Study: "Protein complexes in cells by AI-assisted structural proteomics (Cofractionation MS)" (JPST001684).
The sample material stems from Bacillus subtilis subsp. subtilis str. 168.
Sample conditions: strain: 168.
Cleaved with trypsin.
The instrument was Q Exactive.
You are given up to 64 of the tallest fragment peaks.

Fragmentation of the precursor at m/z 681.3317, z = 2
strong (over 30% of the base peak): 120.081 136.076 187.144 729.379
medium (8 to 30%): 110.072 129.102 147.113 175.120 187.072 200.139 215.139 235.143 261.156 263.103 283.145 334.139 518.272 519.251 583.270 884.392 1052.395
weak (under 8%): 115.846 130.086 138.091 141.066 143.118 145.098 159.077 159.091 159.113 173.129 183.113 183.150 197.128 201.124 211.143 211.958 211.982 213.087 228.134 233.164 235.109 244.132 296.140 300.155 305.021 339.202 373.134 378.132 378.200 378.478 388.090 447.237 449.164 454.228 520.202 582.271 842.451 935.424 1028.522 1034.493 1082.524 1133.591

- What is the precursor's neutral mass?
  Take the m/z, subtract 1.00728, multiply what remains by 2, and you get 1360.649 Da.

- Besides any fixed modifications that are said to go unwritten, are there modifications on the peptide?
  No.

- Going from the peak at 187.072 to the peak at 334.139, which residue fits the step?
  Difference 147.067, in line with phenylalanine (F) (residue mass 147.068).

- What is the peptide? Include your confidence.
  ADFDALPIQDEK
Estimated confidence: firm

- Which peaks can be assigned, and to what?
  immonium F at 120.08 | y1-H2O at 129.10 | y1-NH3 at 130.09 | y1 at 147.11 | a2 at 159.08 | b2 at 187.07 | int DAL at 300.16 | b3 at 334.14 | int PIQ at 339.20 | int QDE at 373.13 | b4 at 449.16 | int PIQD at 454.23 | b5 at 520.20 | int PIQDE at 583.27 | y6 at 729.38 | y7 at 842.45 | y9 at 1028.52

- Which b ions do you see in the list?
  b2, b3, b4 and b5.

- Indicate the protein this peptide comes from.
  Putative amidohydrolase YhaA (yhaA, O07598), residues 82 to 93.

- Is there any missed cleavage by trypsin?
  No missed sites.

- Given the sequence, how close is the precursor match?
  Referenced to the computed m/z of 681.3328, the error is -1.6 ppm.